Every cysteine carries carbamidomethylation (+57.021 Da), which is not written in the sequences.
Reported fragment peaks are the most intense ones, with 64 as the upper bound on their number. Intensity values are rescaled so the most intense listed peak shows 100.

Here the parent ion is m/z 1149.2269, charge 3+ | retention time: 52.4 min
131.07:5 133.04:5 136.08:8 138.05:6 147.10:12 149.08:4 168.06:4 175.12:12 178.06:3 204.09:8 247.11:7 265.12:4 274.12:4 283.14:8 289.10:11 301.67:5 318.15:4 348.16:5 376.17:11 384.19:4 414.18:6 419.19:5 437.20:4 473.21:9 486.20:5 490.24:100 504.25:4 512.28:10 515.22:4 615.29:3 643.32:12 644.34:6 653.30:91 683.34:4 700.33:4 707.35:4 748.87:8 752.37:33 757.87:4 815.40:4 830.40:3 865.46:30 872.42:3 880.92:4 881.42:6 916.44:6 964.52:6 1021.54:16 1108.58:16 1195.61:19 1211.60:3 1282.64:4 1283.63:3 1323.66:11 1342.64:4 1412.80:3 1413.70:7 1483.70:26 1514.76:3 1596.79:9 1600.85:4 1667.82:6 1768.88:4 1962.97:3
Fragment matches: 133.04 -> Imm-C(cam) | 136.08 -> Imm-Y | 175.12 -> y1 | 247.11 -> int. TY-H2O | 265.12 -> int. TY | 274.12 -> int. LC | 283.14 -> int. PGQ | 289.10 -> int. CQ | 384.19 -> int. PGQT | 414.18 -> b4 | 437.20 -> int. ATYT | 473.21 -> y3-NH3 | 486.20 -> int. PLCD | 490.24 -> y3 | 512.28 -> int. PGQTK | 515.22 -> b5 | 615.29 -> b11++ | 643.32 -> b6 | 653.30 -> y4 | 700.33 -> int. PLCDTL | 707.35 -> b13++ | 748.87 -> b14-H2O++ | 752.37 -> y5 | 757.87 -> b14++ | 830.40 -> b15-H2O++ | 865.46 -> y6 | 880.92 -> b16-H2O++ | 881.42 -> b16-H2O++ 13C | 916.44 -> b17-H2O++ | 964.52 -> y7 | 1021.54 -> y8 | 1108.58 -> y9 | 1195.61 -> y10 | 1323.66 -> y11 | 1342.64 -> b12 | 1413.70 -> b13 | 1483.70 -> y12 | 1596.79 -> y13 | 1667.82 -> y14 | 1768.88 -> y15 | 1962.97 -> b18
Interpretation: MPGQTKPLCDTLATYTAICQSSGVIVYPW(diox)R [probable]
Formula: C151H237N39O47S3; Monoisotopic mass: 3444.6516 Da; Precursor mass error: +2.1 ppm; Stretches of unproven order: M1-Q4, P7-T11, P28-W29

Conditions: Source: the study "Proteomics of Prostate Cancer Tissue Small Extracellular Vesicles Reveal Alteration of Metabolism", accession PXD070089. The sample was obtained from Mus musculus. Sample conditions: material: prostate tissue small extracellular vesicles; extract: ultracentrifugation with iodixanol density cushion. Protein cleavage by trypsin. Instrument used: Q Exactive HF. Fragmentation used: HCD.